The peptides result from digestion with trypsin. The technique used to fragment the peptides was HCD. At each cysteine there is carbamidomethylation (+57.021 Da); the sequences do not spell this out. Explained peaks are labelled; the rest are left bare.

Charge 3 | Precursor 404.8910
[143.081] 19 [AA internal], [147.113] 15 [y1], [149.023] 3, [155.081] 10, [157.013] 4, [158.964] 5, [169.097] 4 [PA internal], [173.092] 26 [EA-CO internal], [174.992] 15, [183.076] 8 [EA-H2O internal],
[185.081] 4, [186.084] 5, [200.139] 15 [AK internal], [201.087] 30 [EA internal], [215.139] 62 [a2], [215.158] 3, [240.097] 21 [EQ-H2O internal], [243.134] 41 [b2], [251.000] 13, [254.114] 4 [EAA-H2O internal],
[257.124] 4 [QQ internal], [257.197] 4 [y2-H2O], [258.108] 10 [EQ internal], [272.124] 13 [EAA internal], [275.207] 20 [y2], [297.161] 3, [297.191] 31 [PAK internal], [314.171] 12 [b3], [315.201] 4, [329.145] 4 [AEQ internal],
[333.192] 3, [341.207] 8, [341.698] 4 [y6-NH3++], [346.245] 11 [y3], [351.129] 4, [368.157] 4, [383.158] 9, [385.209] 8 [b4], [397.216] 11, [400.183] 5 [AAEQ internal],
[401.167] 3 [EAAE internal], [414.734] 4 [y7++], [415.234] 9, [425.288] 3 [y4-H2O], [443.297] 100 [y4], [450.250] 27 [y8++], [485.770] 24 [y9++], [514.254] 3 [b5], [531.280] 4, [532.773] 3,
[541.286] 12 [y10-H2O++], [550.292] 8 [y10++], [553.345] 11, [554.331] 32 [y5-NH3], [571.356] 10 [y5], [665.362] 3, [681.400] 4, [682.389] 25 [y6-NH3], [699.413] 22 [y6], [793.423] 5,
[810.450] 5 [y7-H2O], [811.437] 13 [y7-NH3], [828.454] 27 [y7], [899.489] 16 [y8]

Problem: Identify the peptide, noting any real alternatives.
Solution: IEAAEQQPAKK
Confidence: 0.99

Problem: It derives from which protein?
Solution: ATP synthase epsilon chain (atpC, Q6MGM8, Bdellovibrio bacteriovorus), residues 130 to 140.

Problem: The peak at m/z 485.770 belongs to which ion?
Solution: m/z 485.770 is identified as y9++, representing the last 9 residues (AAEQQPAKK), charge 2+.

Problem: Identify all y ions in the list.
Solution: y1, y2, y3, y4, y5, y6, y7, y8, y9 and y10.

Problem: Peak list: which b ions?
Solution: b2, b3, b4 and b5.